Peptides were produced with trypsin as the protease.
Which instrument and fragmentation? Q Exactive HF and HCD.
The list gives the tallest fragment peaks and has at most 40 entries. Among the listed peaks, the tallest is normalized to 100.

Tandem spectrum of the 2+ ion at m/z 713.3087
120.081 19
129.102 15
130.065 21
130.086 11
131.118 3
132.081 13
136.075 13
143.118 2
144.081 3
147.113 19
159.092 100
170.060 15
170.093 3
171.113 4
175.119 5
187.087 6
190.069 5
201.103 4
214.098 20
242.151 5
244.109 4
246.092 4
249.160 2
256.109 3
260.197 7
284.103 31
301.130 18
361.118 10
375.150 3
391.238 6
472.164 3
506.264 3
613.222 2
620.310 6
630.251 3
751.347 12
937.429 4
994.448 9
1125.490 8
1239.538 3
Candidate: WNMGWMNDMLK
Confidence: secure, 99%
Could also be: none
Modifications: none
Calculated mass: 1424.6039 Da
Intensity explained: 65%
Backbone bonds with an ion: 10 of 10
Precursor neutral mass: 1424.603 Da
Residues whose order the peaks leave open: none
Explained peaks:
147.113  y1
260.197  y2
391.238  y3
506.264  y4
620.310  y5
751.347  y6
937.429  y7
994.448  y8
1125.490  y9
1239.538  y10
301.130  b2
129.102  y1-H2O
130.086  y1-NH3
284.103  b2-NH3
472.164  b4-NH3
244.109  internal GW
246.092  internal NM
361.118  internal MND
375.150  internal MGW
159.092  immonium W